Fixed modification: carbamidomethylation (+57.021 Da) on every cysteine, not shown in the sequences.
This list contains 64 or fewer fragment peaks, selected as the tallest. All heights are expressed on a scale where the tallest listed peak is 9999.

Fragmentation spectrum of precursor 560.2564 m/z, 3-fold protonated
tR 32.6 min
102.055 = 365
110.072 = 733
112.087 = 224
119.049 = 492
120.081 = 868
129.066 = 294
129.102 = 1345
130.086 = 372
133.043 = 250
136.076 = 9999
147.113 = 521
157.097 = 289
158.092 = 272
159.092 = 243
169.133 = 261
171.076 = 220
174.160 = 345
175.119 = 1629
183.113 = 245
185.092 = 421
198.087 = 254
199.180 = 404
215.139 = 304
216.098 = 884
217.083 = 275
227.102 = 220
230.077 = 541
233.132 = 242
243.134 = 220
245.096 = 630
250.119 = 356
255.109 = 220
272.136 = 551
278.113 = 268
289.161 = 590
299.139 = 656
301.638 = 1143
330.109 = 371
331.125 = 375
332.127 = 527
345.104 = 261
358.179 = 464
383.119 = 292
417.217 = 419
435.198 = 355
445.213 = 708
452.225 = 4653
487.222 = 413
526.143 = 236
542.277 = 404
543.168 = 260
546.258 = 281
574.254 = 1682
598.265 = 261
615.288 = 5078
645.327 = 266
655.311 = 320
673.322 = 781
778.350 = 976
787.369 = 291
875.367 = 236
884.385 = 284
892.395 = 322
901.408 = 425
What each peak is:
y(1) 175.119
y(2) 289.161
y(3) 452.225
y(4) 615.288
y(5) 778.350
y(6) 892.395
b(2) 185.092
b(3) 332.127
b(4) 445.213
b(5) 574.254
b(6) 673.322
b(7) 787.369
b(8) 901.408
y(1)-NH3 158.092
y(2)-NH3 272.136
y(3)-NH3 435.198
y(4)-NH3 598.265
y(6)-NH3 875.367
b(6)-H2O 655.311
b(8)-NH3 884.385
a(2) 157.097
a(4) 417.217
a(5) 546.258
a(6) 645.327
internal-IE-CO 215.139
internal-IE 243.134
internal-PM(ox) 245.096
internal-NY-CO 250.119
internal-NY 278.113
internal-PM(ox)I 358.179
internal-PM(ox)IE 487.222
immonium E 102.055
immonium R-NH3 112.087
immonium Y 136.076
First choice: SPM(ox)IEVNNYYYNR
Chance of being right: 0.99
Other possibilities: -
Theoretical neutral mass: 1677.7457 Da; Error: +1.0 ppm; Explained intensity: 72%; Measured neutral mass: 1677.747 Da; Order not shown by the fragments: S1-P2

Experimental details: The sample is from Xenopus laevis. Sample details: material: calvaria bone (frontoparietal); time: stage NF60 (metamorphic tadpole). Proteins were proteolysed with trypsin. Setup: Q Exactive HF-X, HCD.